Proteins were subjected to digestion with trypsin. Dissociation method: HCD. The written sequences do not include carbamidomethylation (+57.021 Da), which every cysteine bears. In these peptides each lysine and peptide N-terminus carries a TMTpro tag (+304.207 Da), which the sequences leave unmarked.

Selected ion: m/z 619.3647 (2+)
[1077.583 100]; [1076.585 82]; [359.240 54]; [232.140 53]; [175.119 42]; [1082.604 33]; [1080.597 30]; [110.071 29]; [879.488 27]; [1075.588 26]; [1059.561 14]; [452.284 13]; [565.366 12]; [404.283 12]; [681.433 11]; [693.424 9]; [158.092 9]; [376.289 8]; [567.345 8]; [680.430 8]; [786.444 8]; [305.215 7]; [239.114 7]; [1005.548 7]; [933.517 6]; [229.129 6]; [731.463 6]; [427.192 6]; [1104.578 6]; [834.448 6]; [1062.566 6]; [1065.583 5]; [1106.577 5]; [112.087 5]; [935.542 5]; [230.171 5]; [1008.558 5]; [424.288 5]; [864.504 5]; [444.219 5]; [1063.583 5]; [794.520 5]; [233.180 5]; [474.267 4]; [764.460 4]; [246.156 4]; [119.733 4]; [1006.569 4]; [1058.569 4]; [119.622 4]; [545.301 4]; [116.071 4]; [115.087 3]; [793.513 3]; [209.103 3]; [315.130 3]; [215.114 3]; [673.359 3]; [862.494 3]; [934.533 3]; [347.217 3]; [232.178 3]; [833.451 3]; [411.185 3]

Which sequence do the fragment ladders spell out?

Precursor at m/z 619.3647 and 2+, hence neutral mass 1236.715 Da.

y series from the C-terminal end, starting value H2O + H+ (19.018):
y1 175.119: +156.101 = R
y2 246.156: +71.037 = A
y3 359.240: +113.084 = L/I
y4 474.267: +115.027 = D
y5 545.301: +71.034 = A
y6 673.359: +128.058 = Q
y7 786.444: +113.085 = L/I
Last y ion to MH+: 451.28 = F with the terminal +304.21

b series from the N-terminal end, starting value H+ (1.007):
b1 452.284: +451.277 = F with the terminal +304.21
b2 565.366: +113.082 = L/I
b3 693.424: +128.058 = Q
b4 764.460: +71.036 = A
b5 879.488: +115.028 = D
Spacing between the final b ion and MH+ minus water: 340.22 = a gap of unknown composition

FLQADLAR is the matched peptide, and its calculated mass is 1236.715 Da. The ladders do not distinguish L from I.

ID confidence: confident
Fragment annotation: 175.119 -> y1, 246.156 -> y2, 359.240 -> y3, 474.267 -> y4, 545.301 -> y5, 673.359 -> y6, 786.444 -> y7, 452.284 -> b1, 565.366 -> b2, 693.424 -> b3, 764.460 -> b4, 879.488 -> b5, 158.092 -> y1-NH3, 229.129 -> y2-NH3, 424.288 -> a1, 315.130 -> internal QAD, 112.087 -> immonium R-NH3, 305.215 -> whole tag